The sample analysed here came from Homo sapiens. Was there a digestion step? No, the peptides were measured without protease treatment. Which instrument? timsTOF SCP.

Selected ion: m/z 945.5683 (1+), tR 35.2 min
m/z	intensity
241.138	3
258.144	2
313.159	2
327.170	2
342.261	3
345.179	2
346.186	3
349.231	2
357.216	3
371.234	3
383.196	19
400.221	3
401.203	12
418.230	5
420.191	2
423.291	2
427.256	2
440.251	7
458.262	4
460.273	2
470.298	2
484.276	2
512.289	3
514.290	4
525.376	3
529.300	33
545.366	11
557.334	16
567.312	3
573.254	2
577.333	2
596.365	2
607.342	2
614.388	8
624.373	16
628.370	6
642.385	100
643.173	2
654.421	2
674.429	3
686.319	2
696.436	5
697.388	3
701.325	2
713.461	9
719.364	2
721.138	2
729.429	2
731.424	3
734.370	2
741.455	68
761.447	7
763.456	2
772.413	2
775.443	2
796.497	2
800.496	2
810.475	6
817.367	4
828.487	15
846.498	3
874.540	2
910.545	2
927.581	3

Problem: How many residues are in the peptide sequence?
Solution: Peptide length = 9 residues.

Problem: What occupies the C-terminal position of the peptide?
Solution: That is valine (V).

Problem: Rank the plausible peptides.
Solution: ALSEKIVSV
Chance of being right: 0.99
Competing matches: -

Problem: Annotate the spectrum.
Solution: internal EK (258.144) | internal SEK-H2O (327.170) | internal SEK (345.179) | internal EKI (371.234) | b4-H2O+ (383.196) | b4+ (401.203) | internal LSEK (458.262) | internal EKIV (470.298) | b5+ (529.300) | y5+ (545.366) | a6+ (614.388) | b6-H2O+ (624.373) | b6+ (642.385) | a7+ (713.461) | b7+ (741.455) | y7+ (761.447) | a8+ (800.496) | b8-H2O+ (810.475) | b8+ (828.487) | y8+ (874.540)

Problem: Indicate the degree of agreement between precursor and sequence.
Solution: We calculate m/z 945.5615, so the error is +7.2 ppm.

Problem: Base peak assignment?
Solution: m/z 642.385 is labelled b6+, which refers to the first 6 residues (ALSEKI), charge 1+.

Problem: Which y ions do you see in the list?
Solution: y5, y7 and y8.

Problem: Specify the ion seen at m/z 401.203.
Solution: The ion at m/z 401.203 is b4+, corresponding to the first 4 residues (ALSE), charge 1+.